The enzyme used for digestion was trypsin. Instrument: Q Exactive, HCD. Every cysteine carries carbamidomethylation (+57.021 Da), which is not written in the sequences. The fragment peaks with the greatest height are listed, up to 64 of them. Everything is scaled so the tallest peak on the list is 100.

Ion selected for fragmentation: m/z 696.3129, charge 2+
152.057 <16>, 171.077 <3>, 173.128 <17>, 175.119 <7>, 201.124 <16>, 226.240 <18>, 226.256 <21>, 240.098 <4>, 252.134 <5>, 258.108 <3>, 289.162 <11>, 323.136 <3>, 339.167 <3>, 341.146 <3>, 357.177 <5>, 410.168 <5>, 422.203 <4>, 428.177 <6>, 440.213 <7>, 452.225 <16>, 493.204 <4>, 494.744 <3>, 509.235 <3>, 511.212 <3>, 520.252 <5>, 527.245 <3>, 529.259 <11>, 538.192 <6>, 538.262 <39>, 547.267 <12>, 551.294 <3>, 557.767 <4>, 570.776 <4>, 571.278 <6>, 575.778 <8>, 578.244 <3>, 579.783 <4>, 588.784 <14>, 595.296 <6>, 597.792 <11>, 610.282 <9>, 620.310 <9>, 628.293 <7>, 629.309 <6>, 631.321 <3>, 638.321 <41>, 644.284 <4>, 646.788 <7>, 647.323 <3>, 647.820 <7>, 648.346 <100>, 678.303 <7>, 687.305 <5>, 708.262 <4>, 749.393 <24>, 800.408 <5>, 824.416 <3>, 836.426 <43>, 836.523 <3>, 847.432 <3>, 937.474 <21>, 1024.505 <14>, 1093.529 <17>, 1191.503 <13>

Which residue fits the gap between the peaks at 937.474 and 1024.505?
Gap: 87.031 | Match: serine (S) | Residue mass: 87.032

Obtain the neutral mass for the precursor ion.
The expression (m/z − 1.00728) × 2 evaluates to 1390.611 Da.

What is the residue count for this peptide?
Residue count: 12.

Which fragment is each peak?
175.119 (y1), 289.162 (y2), 452.225 (y3), 551.294 (y4), 648.346 (y5), 749.393 (y6), 836.426 (y7), 937.474 (y8), 1024.505 (y9), 1191.503 (y10), 201.124 (b2), 631.321 (y5-NH3), 1093.529 (y10-H3PO4), 547.267 (y10-H3PO4++), 597.792 (y11-H3PO4++), 357.177 (b4-H3PO4), 538.192 (b5-H2O), 173.128 (a2), 647.323 (prec-H3PO4++), 687.305 (prec-H2O++)

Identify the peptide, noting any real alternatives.
#1 VTS(ph)STSTPVYNR (prob. 0.98)

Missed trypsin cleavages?
Missed sites: 0.